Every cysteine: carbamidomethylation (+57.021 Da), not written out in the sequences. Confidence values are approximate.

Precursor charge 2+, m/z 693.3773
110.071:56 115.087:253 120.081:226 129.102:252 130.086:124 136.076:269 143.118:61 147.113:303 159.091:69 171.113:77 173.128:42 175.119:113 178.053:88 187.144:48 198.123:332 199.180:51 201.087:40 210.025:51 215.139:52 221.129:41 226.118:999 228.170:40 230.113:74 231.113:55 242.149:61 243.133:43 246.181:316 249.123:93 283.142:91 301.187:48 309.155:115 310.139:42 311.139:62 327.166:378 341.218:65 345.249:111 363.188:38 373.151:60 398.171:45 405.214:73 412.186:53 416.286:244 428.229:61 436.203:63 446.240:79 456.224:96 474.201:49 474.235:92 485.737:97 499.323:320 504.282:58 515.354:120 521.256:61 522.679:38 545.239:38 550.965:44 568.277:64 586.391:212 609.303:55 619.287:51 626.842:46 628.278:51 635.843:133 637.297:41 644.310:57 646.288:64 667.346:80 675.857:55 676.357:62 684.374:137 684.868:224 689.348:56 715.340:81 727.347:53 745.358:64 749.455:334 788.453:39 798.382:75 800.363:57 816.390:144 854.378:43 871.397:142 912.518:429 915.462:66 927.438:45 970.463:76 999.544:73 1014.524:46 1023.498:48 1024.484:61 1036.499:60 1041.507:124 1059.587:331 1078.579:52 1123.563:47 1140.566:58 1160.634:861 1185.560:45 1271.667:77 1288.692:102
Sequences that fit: {"PQTFYYAVAVVK": 0.99}
Modifications: none
Formula: C68H100N14O17
Share of listed intensity explained: 73%
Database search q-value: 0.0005
Source protein: Serotransferrin (TF, P02787)
Position in protein: 110-121
Peptide ends: one end was not made by the enzyme
Order taken from the database: none
Assigned peaks:
mz,ion
120.081,imm F
129.102,y1-H2O+
130.086,y1-NH3+
136.076,imm Y
143.118,int. AV-CO
147.113,y1+
171.113,int. AV
198.123,a2+
221.129,int. TF-CO
226.118,b2+
228.170,y2-H2O+
230.113,int. QT
231.113,int. TF-H2O
242.149,int. AVA
246.181,y2+
249.123,int. TF
283.142,int. FY-CO
309.155,b3-H2O+
310.139,b3-NH3+
311.139,int. FY
327.166,b3+
341.218,int. AVAV
345.249,y3+
398.171,int. YYA
405.214,int. YAVA
412.186,int. TFY
416.286,y4+
446.240,a4+
456.224,b4-H2O+
474.201,int. FYY
474.235,b4+
515.354,y5+
545.239,int. FYYA
586.391,y6+
609.303,a5+
619.287,b5-H2O+
635.843,y11-H2O++
637.297,b5+
684.374,prec-H2O++
684.868,prec-NH3++
749.455,y7+
800.363,b6+
854.378,b7-NH3+
871.397,b7+
912.518,y8+
970.463,b8+
1023.498,b9-H2O+
1024.484,b9-NH3+
1041.507,b9+
1059.587,y9+
1140.566,b10+
1160.634,y10+
1271.667,y11-NH3+
1288.692,y11+

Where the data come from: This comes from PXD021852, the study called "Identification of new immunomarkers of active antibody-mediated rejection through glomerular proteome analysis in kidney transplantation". This sample is of Homo sapiens origin. The sample: material: laser-microdissected glomeruli from FFPE kidney allograft biopsy. Digestion protease: trypsin. Mass spectrometer: Orbitrap Fusion Lumos.